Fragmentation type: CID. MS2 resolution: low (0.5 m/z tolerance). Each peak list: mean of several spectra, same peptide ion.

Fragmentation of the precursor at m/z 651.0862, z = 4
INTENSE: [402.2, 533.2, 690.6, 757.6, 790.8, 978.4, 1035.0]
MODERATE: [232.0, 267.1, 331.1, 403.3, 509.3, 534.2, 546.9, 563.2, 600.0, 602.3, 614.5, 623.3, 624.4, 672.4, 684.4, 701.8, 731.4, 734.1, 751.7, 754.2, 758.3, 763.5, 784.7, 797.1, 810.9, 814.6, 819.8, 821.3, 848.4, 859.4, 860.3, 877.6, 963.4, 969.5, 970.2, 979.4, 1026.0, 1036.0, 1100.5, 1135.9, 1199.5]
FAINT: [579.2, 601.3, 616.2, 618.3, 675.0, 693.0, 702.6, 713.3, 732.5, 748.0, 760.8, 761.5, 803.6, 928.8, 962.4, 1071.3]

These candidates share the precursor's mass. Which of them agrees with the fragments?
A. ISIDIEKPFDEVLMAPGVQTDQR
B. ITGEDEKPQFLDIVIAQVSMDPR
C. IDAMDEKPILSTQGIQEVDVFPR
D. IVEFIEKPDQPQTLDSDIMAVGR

The answer is IVEFIEKPDQPQTLDSDIMAVGR, option D.

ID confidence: 0.99
Annotation: y2 +GR 232.0 | y3 +V 331.1 | y4 +A 402.2 | y5 +M 533.2 | y5^2 267.1 | y8 +SDI 848.4 | y9 +D 963.4 | y13^2 701.8 | y17^3 624.4 | y21^3 797.1 | b5 602.3 | b6 +E 731.4 | b7 +K 859.4 | b10 +PDQ 1199.5 | b13^2 +PQT 763.5 | b14^2 +L 819.8 | b15^2 +D 877.6 | b17^2 +SD 978.4 | b18^2 +I 1035.0 | b19^2 +M 1100.5 | b20^2 +A 1135.9 | b17-H2O^2 969.5 | b18-H2O^2 1026.0 | y4 isotope 403.3 | y5 isotope 534.2